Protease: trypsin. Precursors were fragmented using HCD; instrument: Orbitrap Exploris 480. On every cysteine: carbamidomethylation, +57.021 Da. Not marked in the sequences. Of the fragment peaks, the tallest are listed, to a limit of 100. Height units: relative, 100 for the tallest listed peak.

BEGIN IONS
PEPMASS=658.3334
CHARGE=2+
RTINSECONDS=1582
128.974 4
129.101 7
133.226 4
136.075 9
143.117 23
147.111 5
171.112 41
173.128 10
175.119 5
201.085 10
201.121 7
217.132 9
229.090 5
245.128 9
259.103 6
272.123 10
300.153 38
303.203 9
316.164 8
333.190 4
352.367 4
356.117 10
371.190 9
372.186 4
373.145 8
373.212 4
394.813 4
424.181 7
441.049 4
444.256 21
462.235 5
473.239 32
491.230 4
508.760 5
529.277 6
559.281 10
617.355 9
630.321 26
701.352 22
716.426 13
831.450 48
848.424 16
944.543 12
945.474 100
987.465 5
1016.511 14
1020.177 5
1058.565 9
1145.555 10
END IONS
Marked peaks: y8 (945.47); b2 (171.11); b3 (300.15); y8^2 (473.24); a2 (143.12); y7 (848.42); y9 (1016.51); y10 (1145.56); internal AEA (272.12); internal AE (201.09); y2-NH3 (245.13); b4 (371.19); y9^2 (508.76); y1 (175.12)
Peptide: VAEAPREAETSR
ID confidence: fairly confident, 90%
PTMs: none | Theoretical neutral mass: 1314.6528 Da | Matched intensity: 50% | Cleavages seen: 5 of 11 | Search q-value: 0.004 | Protein match: Armadillo repeat-containing X-linked protein 2 (ARMCX2, Q7L311) | Position in protein: 163-174 | Neutral mass: 1314.652 Da | Order not shown by the fragments: V1-A2, R6-S11